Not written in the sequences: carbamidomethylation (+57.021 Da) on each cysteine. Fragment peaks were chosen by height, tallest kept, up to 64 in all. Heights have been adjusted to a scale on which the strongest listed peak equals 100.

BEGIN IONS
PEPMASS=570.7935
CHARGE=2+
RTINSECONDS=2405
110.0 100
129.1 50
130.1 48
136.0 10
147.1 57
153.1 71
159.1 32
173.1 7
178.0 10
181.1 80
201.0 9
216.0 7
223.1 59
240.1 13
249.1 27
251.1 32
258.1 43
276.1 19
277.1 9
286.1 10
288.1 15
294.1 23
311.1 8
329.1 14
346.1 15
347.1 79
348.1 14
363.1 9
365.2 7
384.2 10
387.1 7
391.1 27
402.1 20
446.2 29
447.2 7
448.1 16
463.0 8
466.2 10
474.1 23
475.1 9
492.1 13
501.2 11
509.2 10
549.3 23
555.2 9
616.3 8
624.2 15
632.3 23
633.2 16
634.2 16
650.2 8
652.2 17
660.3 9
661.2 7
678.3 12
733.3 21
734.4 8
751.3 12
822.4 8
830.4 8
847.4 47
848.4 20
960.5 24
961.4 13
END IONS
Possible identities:
* [+43.0058]-HINTWVAEK, probability 85%
* something unlisted, probability 15%
Modifications: carbamylation on the N-terminus | Elemental formula: C51H77N15O15 | Theoretical neutral mass: 1139.5724 Da | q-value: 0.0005 | Neutral mass: 1139.572 Da
Identified fragments: 147.1 = y1, 347.1 = y3, 446.2 = y4, 632.3 = y5, 733.3 = y6, 847.4 = y7, 960.5 = y8, 181.1 = b1, 294.1 = b2, 509.2 = b4, 129.1 = y1-H2O, 258.1 = y2-H2O, 329.1 = y3-H2O, 830.4 = y7-NH3, 391.1 = b3-NH3, 492.1 = b4-NH3, 678.3 = b5-NH3, 153.1 = a1, 276.1 = y2 or b2-H2O, 110.0 = imm. H, 159.1 = imm. W, 447.2 = y4 isotope, 734.4 = y6 isotope, 961.4 = y8 isotope

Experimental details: Enzyme used for proteolysis: trypsin. Dissociation method: HCD. Fragment masses are of low resolution, good to about 0.5 m/z.